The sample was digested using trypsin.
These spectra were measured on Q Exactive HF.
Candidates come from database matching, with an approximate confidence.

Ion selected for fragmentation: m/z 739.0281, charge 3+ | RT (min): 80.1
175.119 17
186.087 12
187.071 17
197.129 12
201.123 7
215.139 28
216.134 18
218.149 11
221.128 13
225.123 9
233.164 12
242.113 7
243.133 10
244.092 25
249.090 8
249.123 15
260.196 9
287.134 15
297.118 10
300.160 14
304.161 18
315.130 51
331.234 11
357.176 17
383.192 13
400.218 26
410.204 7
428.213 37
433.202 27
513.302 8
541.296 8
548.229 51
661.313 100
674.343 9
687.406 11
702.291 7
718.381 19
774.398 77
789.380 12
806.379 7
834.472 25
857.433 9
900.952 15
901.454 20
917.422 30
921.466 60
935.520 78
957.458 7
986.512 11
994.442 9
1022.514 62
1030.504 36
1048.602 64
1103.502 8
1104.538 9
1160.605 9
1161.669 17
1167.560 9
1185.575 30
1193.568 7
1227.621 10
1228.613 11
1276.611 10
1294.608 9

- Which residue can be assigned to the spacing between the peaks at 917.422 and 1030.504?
  A gap of 113.082 fits leucine or isoleucine (L/I), residue mass 113.084.

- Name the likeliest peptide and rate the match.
    SKISEEDQLYTFILDEER [very high]

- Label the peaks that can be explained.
  y1 = 175.119; IS internal = 201.123; b2 = 216.134; TF-CO internal = 221.128; DQ internal = 244.092; TF internal = 249.123; y2-NH3 = 287.134; y2 = 304.161; DQL internal = 357.176; y3 = 433.202; y4 = 548.229; y5 = 661.313; y6 = 774.398; b8 = 917.422; y7 = 921.466; y8 = 1022.514; b9 = 1030.504; y9-H2O = 1167.560; y9 = 1185.575; b10 = 1193.568; b11-H2O = 1276.611; b11 = 1294.608
Further peaks fit a co-eluting peptide: AGGEIITFDQLALK/2 at m/z 738.41, with b3 = 186.087; y2 = 260.196; b4 = 315.130; y3 = 331.234; b5 = 428.213; b6 = 541.296; y6 = 687.406; y7 = 834.472; y8 = 935.520; y9 = 1048.602